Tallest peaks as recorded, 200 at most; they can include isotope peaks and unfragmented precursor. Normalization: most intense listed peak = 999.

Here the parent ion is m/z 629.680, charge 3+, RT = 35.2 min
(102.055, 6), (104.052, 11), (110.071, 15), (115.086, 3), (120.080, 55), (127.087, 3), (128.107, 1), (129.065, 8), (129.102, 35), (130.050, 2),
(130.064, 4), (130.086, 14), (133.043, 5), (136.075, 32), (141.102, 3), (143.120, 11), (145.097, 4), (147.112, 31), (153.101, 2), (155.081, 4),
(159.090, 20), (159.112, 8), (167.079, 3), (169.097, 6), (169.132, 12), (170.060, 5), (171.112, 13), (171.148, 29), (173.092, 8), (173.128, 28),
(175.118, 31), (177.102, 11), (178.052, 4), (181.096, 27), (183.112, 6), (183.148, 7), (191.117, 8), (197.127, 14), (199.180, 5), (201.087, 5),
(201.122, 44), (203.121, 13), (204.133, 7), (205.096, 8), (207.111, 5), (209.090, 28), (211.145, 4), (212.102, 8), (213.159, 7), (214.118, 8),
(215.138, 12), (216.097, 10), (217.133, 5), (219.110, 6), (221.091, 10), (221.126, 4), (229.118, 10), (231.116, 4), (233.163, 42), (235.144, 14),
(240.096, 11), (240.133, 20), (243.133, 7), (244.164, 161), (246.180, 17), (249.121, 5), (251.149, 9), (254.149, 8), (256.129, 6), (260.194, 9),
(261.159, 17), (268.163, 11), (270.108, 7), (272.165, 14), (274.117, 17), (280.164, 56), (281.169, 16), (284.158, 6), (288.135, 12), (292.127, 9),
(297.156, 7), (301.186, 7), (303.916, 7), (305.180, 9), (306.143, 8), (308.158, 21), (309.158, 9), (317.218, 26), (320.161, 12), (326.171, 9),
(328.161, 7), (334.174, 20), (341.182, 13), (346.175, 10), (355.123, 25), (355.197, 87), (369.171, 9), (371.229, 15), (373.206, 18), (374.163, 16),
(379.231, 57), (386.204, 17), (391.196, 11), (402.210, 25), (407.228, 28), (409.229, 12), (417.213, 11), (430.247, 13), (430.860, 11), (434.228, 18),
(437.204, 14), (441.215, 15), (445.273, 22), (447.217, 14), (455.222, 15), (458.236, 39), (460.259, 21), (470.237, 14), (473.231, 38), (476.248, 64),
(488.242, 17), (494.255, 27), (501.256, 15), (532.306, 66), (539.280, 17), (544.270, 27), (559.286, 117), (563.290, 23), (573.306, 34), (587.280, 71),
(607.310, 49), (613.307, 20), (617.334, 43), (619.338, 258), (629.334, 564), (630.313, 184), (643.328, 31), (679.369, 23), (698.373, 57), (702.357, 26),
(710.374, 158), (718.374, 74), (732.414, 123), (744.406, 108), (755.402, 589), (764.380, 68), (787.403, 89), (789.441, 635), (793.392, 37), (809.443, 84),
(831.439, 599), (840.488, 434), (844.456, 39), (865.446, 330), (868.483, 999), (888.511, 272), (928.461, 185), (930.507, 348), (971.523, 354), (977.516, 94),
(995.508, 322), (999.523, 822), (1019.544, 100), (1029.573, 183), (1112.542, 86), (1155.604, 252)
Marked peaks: 102.055 Imm-E; 104.052 Imm-M; 127.087 b2-NH3++; 129.065 GA internal; 129.102 y1-H2O; 130.086 y1-NH3; 147.112 y1; 159.112 y3++; 171.112 AV internal; 173.128 IS-CO internal; 183.112 IS-H2O internal; 201.122 IS internal; 203.121 MV-CO internal; 216.097 SGA internal; 229.118 VE internal; 231.116 MV internal; 246.180 y2; 288.135 MVG internal; 317.218 y3; 341.182 b6-NH3++; 371.229 y4-NH3; 445.273 y5; 532.306 y6; 619.338 y7; 698.373 b6; 732.414 y8; 755.402 b7; 789.441 y9; 840.488 a8; 868.483 b8; 888.511 y10; 971.523 a9; 999.523 b9; 1019.544 y11; 1155.604 b11
ID: RLAVEEGLMVGISSGAAVK (almost certain)
Mods: none
Formula: C81H143N23O26S
Calculated mass: 1886.0295 Da
Bonds covered: 12 of 18

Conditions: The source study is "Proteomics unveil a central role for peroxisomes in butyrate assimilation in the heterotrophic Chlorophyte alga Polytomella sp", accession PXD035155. Source organism: Polytomella sp. SAG 198.80. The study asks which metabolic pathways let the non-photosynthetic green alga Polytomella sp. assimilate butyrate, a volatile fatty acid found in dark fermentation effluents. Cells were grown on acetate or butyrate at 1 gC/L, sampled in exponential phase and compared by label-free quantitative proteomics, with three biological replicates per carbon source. enzyme=trypsin. Recorded on Q Exactive HF.